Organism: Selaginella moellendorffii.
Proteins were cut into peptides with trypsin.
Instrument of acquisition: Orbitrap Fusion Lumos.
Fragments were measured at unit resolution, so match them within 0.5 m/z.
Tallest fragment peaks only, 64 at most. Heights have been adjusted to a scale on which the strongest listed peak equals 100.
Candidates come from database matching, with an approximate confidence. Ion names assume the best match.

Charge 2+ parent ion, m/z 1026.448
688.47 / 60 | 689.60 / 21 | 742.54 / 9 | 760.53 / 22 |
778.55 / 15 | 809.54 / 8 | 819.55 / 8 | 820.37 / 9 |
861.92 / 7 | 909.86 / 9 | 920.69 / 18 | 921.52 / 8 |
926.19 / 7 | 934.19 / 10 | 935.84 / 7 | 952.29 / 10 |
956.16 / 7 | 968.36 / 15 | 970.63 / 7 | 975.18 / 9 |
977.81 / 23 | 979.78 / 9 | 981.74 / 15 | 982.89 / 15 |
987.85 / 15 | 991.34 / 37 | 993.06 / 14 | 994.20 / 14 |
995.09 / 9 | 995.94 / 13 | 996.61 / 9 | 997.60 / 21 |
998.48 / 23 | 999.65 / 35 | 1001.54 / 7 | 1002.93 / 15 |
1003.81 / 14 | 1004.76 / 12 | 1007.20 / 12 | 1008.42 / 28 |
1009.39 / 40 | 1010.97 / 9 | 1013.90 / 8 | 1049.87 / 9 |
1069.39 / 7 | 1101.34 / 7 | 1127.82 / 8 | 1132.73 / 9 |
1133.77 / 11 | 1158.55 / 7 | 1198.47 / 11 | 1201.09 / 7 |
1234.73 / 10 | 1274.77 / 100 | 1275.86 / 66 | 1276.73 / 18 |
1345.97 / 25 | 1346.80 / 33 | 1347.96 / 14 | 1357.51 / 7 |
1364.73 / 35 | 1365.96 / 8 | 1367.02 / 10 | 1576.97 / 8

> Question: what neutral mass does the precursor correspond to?
2050.881 Da, calculated as (m/z − 1.00728) × 2.

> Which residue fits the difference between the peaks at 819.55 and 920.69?
The gap is 101.14, which matches threonine (T), residue mass 101.05.

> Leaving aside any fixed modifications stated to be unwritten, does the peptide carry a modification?
Yes. On the peptide: oxidation on M2.

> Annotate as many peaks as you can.
688.47 is y6, 819.55 is y7 +M, 920.69 is y8 +T, 1274.77 is y11 +PQE, 909.86 is y16++, 778.55 is b7, 1132.73 is b10 +PQE, 1364.73 is b12 +TM, 1576.97 is b14 +PD, 760.53 is b7-H2O, 1346.80 is b12-H2O, 689.60 is y6 13C, 921.52 is y8 13C, 1275.86 is y11 13C, 1347.96 is b12-H2O 13C

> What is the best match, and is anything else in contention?
SM[Oxidation]LETEAPQETMPDTEAR
Certainty: 99%

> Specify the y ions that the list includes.
y6, y7, y8, y11 and y16.

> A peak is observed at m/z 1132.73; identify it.
m/z 1132.73 is b10: the first 10 residues (SMLETEAPQE), charge 1+.

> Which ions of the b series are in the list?
b7, b10, b12 and b14.